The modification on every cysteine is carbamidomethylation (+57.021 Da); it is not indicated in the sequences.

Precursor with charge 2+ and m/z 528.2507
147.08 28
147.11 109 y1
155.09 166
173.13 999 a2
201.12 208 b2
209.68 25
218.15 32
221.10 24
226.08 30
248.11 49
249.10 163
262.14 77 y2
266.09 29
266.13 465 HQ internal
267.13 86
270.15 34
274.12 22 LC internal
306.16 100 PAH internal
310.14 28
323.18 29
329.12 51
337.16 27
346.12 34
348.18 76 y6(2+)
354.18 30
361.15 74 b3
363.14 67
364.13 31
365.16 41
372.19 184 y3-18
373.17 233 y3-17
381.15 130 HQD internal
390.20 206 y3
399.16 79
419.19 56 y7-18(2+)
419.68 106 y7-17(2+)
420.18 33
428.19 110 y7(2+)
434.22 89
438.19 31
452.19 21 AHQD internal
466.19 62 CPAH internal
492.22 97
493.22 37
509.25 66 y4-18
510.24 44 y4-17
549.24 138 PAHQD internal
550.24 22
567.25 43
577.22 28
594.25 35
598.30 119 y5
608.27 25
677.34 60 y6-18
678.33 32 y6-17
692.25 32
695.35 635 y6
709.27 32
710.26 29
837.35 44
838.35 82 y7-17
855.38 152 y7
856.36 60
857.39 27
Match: SLCPAHQDK
Conf.: firm
Modifications: only the fixed ones
Calculated monoisotopic mass: 1054.4866 Da
Cleavages seen: 6 of 8
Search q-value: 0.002
Protein match: Semenogelin-1 (SEMG1, P04279)
Residues: 237-245
Neutral mass: 1054.487 Da
Termini: one end was not made by the enzyme
Order not fixed by the main ion series: S1-L2, A5-H6

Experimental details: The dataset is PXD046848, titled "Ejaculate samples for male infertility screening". Species: Homo sapiens. Recorded for this sample: material: seminal plasma; clinical group: healthy normozoospermic fertile. Peptides were produced with trypsin as the protease. For these measurements the instrument was Q Exactive HF.